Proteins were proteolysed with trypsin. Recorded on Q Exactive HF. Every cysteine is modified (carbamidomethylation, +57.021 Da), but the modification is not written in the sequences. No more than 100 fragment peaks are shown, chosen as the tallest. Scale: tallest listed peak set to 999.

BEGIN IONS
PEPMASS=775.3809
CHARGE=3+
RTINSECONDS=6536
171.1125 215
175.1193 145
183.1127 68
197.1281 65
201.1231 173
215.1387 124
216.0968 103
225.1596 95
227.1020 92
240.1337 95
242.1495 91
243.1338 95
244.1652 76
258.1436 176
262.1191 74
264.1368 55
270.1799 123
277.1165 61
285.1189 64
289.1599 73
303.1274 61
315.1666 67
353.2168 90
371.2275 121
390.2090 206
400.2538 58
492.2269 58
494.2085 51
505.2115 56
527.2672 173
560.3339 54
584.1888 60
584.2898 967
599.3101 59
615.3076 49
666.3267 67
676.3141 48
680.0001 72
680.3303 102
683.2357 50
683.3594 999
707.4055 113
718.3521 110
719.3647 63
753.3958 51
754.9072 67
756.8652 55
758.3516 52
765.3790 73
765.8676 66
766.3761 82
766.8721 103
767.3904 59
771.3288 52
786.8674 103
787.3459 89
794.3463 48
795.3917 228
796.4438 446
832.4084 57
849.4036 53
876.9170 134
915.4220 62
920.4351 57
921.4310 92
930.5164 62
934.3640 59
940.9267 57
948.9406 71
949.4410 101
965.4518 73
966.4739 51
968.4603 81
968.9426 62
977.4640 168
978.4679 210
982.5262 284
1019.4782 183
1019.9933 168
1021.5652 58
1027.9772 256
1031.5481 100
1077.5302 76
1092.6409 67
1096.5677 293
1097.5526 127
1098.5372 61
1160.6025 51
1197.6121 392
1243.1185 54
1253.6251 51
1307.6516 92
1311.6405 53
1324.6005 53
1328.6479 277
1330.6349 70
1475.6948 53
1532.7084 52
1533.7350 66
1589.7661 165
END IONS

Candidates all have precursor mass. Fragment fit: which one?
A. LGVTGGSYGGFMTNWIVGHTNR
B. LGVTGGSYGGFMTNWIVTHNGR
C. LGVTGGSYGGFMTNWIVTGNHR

LGVTGGSYGGFMTNWIVGHTNR, labeled A. Counting the matched b and y ions gives 27 for A, 23 for B and 23 for C.

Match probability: 99%
Fragment assignments:
b2: 171.1125
y1: 175.1193
int VT-H2O: 183.1127
int VT: 201.1231
int TN: 216.0968
int GVT-H2O: 240.1337
int GVT: 258.1436
int GGF: 262.1191
y4^2: 264.1368
b3: 270.1799
y2: 289.1599
int TGGS: 303.1274
int GVTG: 315.1666
b4-H2O: 353.2168
b4: 371.2275
y3: 390.2090
int FMTN: 494.2085
y4: 527.2672
y5: 584.2898
y10^2: 599.3101
y6-NH3: 666.3267
y6: 683.3594
y13-NH3^2: 758.3516
y13^2: 766.8721
y14-NH3^2: 786.8674
y14^2: 795.3917
y7: 796.4438
b10: 849.4036
y15^2: 876.9170
y16^2: 920.4351
y17^2: 948.9406
y17^2 iso1: 949.4410
y18-H2O^2: 968.4603
y18-NH3^2: 968.9426
y18^2: 977.4640
b11-H2O: 978.4679
y8: 982.5262
y19-NH3^2: 1019.4782
y19^2: 1027.9772
y20^2: 1077.5302
y9: 1096.5677
y10: 1197.6121
y11-NH3: 1311.6405
b14-H2O: 1324.6005
y11: 1328.6479
y12: 1475.6948
y14: 1589.7661